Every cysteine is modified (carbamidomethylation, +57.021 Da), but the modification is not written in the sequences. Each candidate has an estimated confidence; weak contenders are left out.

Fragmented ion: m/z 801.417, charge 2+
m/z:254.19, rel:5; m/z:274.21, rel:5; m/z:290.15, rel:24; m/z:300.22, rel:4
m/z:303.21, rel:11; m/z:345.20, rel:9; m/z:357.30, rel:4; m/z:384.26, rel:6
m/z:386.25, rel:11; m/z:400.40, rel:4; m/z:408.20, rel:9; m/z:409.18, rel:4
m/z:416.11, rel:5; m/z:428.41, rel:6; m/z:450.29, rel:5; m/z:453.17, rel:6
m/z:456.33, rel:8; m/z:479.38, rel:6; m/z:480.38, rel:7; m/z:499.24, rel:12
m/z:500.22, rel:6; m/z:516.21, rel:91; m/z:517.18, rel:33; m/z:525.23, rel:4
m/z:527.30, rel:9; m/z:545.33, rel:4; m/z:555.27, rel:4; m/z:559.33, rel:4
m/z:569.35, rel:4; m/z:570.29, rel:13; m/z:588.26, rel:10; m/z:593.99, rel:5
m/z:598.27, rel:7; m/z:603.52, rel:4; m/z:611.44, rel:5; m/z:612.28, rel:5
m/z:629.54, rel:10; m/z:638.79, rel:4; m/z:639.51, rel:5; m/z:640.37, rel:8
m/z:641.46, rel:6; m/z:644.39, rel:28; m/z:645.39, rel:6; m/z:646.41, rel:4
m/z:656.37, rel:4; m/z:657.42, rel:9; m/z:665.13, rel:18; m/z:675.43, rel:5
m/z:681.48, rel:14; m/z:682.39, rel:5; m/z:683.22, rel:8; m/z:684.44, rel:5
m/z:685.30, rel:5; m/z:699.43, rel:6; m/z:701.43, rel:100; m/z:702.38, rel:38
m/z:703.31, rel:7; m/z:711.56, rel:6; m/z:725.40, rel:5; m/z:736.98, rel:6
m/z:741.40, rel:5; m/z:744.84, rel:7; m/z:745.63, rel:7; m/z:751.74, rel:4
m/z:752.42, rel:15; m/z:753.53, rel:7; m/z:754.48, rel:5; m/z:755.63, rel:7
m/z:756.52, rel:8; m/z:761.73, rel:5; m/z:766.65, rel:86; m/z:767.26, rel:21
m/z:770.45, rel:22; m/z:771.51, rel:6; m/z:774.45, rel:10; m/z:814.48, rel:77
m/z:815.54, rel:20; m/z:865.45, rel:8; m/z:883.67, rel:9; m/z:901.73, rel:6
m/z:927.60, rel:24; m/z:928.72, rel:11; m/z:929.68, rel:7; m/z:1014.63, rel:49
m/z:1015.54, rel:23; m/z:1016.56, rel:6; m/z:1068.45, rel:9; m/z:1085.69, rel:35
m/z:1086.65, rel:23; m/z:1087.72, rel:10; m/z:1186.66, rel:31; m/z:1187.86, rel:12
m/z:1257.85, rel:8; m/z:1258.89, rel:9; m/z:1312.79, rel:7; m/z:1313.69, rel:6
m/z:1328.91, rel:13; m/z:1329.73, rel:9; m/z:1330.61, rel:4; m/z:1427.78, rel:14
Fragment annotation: b2 = 274.21, y2 = 290.15, b3 = 345.20, b4 = 416.11, b5-H2O or y4-NH3 = 499.24, y4 = 516.21, y4 isotope = 517.18, b6-H2O = 570.29, b6 = 588.26, y11(2+) = 593.99, y12(2+) = 629.54, y5 = 644.39, y5 isotope = 645.39, y13(2+) = 665.13, b7 = 675.43, y6 = 701.43, y6 isotope = 702.38, b8-H2O = 770.45, b8-H2O isotope = 771.51, y7 = 814.48, y7 isotope = 815.54, y8 = 927.60, y8 isotope = 928.72, y9 = 1014.63, y9 isotope = 1015.54, y10 = 1085.69, b11 = 1086.65, b11 isotope = 1087.72, y11 = 1186.66, y12 = 1257.85, b13 = 1312.79, b13 isotope = 1313.69, y13 = 1328.91, y13 isotope = 1329.73, b14 = 1427.78
Suggested sequence: LCAATASILGKPEDR
Confidence: 0.99
Alternative assignments: nothing close
Formula: C67H116N20O23S
Bonds covered: 12 of 14
Source protein: D-dopachrome decarboxylase (DDT, A0A8W4FG18)
Measured neutral mass: 1600.819 Da
Order not fixed by the main ion series: L1-C2, P12-E13

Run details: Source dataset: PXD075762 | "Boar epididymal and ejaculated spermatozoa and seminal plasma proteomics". Species sampled: Sus scrofa domesticus. The study characterises the proteomes of boar epididymal spermatozoa, ejaculated spermatozoa and seminal plasma to identify seminal plasma proteins bound to ejaculated sperm. Pooled samples from several boars were separated by SDS-PAGE into 20 gel bands each, and each band was analysed by nanoLC-MS/MS, in technical triplicate for the sperm samples. Recorded for this sample: strain: Pietrain; material: epididymal spermatozoa; health: mature fertile; fraction: gel band 18; extract: SDS extraction, SDS-PAGE in-gel tryptic digest. The proteins underwent trypsin digestion. Instrument: LTQ Orbitrap Velos; fragmentation: CID. MS2 resolution: low (0.5 m/z tolerance).